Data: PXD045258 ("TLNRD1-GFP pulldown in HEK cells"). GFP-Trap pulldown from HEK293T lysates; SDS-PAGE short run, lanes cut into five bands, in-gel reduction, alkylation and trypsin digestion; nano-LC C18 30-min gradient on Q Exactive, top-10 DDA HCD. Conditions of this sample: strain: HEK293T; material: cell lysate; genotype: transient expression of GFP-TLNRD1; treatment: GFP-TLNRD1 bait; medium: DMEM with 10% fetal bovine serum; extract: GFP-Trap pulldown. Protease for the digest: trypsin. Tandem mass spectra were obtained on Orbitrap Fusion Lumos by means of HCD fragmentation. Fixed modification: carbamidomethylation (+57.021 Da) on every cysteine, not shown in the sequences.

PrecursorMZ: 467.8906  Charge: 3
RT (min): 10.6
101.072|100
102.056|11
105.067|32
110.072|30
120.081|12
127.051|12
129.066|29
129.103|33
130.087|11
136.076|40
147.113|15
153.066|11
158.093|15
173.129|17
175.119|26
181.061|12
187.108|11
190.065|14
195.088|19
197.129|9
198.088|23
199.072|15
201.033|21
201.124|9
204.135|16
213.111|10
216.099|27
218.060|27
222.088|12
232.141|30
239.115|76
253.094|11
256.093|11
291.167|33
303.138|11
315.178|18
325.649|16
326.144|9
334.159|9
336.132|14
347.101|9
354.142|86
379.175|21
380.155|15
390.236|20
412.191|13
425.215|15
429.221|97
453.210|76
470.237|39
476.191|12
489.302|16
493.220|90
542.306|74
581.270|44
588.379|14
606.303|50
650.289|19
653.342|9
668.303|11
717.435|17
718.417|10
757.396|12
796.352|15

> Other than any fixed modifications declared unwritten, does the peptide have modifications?
Yes: oxidation on M10.

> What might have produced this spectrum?
THDVQSQLNM(+15.99)GR [0.99]

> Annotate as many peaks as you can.
101.072 → imm Q
110.072 → imm H
158.093 → y1-NH3+
175.119 → y1+
232.141 → y2+
239.115 → b2+
315.178 → y3-CH4SO+
325.649 → b6-H2O++
326.144 → a3+
336.132 → b3-H2O+
354.142 → b3+
379.175 → y3+
425.215 → a4+
429.221 → y4-CH4SO+
453.210 → b4+
476.191 → y4-NH3+
493.220 → y4+
542.306 → y5-CH4SO+
581.270 → b5+
606.303 → y5+
650.289 → b6-H2O+
668.303 → b6+
757.396 → y7-CH4SO+